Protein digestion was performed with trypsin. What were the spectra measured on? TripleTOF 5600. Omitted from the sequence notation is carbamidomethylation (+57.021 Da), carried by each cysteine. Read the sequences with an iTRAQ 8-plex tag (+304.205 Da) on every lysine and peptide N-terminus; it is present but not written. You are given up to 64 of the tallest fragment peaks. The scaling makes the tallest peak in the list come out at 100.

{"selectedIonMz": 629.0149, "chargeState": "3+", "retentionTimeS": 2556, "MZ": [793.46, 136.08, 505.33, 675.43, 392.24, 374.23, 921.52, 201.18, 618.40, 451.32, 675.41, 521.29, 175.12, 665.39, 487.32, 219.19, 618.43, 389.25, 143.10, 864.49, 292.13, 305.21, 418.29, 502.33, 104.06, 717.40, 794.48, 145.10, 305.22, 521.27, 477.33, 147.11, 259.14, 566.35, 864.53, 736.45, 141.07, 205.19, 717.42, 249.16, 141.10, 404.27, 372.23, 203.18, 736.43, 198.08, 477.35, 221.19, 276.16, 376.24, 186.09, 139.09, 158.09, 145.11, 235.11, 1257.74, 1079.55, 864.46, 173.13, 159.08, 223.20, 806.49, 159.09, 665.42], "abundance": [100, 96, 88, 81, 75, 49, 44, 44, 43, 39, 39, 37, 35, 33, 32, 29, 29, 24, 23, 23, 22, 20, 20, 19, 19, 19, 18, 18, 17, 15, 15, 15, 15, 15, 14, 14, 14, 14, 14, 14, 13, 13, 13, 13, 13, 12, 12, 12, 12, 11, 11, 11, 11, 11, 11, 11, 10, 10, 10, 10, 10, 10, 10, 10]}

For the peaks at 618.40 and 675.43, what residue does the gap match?
A difference of 57.03 is observed; it matches glycine (G), residue mass 57.02.

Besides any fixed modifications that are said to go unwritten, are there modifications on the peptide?
Modifications to report: none.

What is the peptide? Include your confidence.
SIIGMGTGAGAYILTR
How sure: 90%

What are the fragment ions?
y1 (175.12); y2 (276.16); y3 (389.25); y4 (502.33); y5 (665.39); y6 (736.43); y7 (793.46); y8 (864.49); y9 (921.52); b1 (392.24); b2 (505.33); b3 (618.40); b4 (675.43); y1-NH3 (158.09); y2-NH3 (259.14); y3-NH3 (372.23); b2-H2O (487.32); a2 (477.33); internal GT-H2O (141.07); internal GT (159.08); internal AY (235.11); internal GAY (292.13); immonium M (104.06); immonium Y (136.08)

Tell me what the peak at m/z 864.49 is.
m/z: 864.49 | Ion: y8 | Description: the last 8 residues (AGAYILTR), charge 1+

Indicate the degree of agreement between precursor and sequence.
The calculated m/z is 629.0221, so the error is -11.5 ppm.